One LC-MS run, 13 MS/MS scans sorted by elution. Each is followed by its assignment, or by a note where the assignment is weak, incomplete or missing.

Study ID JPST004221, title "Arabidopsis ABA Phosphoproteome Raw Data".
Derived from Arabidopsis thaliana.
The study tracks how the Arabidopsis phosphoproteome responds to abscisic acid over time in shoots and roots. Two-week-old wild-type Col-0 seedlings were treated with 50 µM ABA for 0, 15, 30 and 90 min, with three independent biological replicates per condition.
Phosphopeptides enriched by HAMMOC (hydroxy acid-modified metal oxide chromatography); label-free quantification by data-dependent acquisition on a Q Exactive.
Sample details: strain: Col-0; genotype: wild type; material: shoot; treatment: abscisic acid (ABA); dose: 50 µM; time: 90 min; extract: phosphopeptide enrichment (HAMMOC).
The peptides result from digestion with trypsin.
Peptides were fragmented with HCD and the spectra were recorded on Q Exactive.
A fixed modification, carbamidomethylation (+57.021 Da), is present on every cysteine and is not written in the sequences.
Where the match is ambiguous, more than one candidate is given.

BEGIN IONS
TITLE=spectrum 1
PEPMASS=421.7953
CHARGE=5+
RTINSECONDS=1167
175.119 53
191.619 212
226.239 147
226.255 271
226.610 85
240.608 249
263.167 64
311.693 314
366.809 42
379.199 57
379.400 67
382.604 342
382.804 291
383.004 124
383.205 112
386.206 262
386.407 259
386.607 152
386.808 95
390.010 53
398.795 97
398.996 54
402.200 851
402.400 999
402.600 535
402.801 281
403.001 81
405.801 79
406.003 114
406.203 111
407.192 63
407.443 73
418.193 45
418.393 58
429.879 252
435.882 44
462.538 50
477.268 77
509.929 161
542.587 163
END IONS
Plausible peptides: unassigned

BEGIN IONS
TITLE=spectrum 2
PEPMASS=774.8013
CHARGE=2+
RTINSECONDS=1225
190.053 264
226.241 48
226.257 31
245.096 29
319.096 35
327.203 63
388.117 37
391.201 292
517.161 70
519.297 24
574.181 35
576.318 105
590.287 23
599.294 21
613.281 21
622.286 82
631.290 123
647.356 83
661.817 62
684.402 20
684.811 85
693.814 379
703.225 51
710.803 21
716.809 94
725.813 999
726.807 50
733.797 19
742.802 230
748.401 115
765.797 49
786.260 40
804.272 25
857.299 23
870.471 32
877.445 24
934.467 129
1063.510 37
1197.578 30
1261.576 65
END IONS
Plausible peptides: no confident match

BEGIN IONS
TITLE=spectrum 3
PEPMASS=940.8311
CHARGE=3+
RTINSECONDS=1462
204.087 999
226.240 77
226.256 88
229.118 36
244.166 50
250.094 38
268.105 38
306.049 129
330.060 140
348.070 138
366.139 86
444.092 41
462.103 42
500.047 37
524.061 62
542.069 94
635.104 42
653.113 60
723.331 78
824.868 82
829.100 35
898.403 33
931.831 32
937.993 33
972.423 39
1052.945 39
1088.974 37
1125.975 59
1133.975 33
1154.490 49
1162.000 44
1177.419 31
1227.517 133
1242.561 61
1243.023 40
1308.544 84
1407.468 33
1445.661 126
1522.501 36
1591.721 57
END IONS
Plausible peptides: none found

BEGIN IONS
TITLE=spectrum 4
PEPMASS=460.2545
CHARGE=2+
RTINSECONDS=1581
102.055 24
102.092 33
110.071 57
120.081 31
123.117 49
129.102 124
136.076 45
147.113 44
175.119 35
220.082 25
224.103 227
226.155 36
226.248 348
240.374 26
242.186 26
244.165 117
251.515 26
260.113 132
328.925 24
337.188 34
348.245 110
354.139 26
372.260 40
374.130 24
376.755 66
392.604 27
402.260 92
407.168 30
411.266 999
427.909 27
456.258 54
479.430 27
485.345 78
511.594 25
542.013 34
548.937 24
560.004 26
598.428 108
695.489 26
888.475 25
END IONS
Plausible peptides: {"S[Phospho]GPILKPK": 0.99}
Molecular formula: C39H71N10O13P; Bonds covered: 7 of 7; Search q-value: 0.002
Matched peaks:
129.102,y1-H2O
147.113,y1
224.103,b3-H3PO4
226.155,y2-H2O
242.186,internal-LK
244.165,y2
337.188,b4-H3PO4
348.245,y6++
372.260,y3
376.755,y7++
411.266,precursor-H3PO4++
485.345,y4
598.428,y5
695.489,y6

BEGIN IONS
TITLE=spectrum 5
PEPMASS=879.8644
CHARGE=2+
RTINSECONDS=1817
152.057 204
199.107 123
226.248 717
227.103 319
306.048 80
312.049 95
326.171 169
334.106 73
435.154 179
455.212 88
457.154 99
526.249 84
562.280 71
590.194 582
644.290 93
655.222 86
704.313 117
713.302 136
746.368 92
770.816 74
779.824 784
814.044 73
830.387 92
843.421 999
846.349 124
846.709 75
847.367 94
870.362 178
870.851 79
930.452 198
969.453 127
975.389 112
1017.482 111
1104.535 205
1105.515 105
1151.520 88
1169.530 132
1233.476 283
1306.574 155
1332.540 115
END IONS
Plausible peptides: unknown

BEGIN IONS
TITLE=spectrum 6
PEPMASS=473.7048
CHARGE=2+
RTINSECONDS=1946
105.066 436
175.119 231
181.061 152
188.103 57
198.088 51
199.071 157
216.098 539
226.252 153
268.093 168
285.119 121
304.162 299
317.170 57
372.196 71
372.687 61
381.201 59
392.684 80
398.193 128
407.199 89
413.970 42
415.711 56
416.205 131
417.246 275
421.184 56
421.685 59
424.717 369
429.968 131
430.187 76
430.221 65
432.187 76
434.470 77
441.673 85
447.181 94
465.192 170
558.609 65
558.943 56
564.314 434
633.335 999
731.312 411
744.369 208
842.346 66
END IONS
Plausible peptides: {"SQS[Phospho]FIER": 0.99}
Molecular formula: C37H60N11O16P; Bonds covered: 6 of 6; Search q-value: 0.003
Matched peaks:
175.119,y1
188.103,a2
198.088,b2-H2O
199.071,b2-NH3
216.098,b2
285.119,b3-H3PO4
304.162,y2
317.170,y5-H3PO4++
381.201,y6-H3PO4++
417.246,y3
421.184,y6-H2O++
421.685,y6-H2O++ M+1
424.717,precursor-H3PO4++
430.187,y6++
432.187,b4-H3PO4
465.192,precursor-NH3++
564.314,y4
633.335,y5-H3PO4
731.312,y5
842.346,y6-NH3

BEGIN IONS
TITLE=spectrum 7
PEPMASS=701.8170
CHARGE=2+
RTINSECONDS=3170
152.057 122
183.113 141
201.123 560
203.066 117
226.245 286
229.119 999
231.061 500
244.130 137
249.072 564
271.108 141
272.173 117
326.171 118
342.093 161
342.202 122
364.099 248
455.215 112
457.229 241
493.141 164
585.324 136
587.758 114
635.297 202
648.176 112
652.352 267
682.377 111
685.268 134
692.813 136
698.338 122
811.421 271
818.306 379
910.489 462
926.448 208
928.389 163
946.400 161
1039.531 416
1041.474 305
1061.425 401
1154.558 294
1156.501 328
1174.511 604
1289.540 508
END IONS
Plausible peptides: no confident match

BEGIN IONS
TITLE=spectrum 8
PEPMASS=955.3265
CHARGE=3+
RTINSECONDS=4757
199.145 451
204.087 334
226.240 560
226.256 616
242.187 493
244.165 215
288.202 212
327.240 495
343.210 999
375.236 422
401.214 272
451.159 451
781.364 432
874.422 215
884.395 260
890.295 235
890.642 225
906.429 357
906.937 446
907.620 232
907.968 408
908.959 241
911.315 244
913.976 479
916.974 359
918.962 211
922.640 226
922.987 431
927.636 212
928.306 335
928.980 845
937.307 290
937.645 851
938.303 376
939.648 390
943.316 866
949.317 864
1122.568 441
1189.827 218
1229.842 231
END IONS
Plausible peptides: unassigned

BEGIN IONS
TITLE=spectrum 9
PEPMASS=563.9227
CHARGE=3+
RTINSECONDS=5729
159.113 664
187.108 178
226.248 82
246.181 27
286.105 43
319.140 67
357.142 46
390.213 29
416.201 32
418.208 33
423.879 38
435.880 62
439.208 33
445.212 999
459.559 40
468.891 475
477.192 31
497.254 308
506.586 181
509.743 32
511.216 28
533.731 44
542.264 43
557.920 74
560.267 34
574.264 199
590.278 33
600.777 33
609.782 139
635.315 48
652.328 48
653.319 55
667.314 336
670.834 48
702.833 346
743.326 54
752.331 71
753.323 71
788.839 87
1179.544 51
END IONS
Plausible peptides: no confident match

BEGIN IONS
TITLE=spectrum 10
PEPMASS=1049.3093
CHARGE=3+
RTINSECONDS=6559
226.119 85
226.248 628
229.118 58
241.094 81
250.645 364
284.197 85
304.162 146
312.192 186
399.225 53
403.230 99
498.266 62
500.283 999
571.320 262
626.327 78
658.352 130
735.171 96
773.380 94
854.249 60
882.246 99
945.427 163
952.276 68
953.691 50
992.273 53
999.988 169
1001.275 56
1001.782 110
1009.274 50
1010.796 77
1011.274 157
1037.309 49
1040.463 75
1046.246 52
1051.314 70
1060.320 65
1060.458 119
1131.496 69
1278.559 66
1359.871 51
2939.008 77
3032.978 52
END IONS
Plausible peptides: none found

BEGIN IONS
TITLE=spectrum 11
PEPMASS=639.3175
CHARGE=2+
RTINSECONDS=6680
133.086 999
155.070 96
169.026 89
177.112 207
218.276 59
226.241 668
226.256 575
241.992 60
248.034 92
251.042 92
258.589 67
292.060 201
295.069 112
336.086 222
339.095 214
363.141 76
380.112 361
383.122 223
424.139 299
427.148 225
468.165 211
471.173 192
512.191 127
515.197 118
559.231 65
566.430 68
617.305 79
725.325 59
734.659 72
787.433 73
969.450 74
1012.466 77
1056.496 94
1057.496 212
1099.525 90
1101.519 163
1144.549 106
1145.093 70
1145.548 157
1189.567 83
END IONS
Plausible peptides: unidentified

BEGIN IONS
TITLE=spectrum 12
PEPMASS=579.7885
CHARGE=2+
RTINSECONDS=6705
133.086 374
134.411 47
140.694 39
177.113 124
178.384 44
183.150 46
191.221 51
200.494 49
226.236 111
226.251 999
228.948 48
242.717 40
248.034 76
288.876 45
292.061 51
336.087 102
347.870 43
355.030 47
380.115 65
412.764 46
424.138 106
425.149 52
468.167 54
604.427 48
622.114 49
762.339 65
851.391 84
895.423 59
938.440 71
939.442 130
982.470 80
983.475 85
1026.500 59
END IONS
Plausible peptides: no peptide assigned

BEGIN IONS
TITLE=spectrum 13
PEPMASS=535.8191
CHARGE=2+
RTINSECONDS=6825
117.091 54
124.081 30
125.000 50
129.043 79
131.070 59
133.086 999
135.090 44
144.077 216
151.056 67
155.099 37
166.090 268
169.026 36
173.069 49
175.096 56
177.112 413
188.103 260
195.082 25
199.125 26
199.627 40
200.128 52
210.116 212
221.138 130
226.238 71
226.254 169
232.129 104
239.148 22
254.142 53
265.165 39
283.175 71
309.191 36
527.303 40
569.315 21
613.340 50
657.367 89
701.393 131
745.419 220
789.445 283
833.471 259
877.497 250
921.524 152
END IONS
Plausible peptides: none found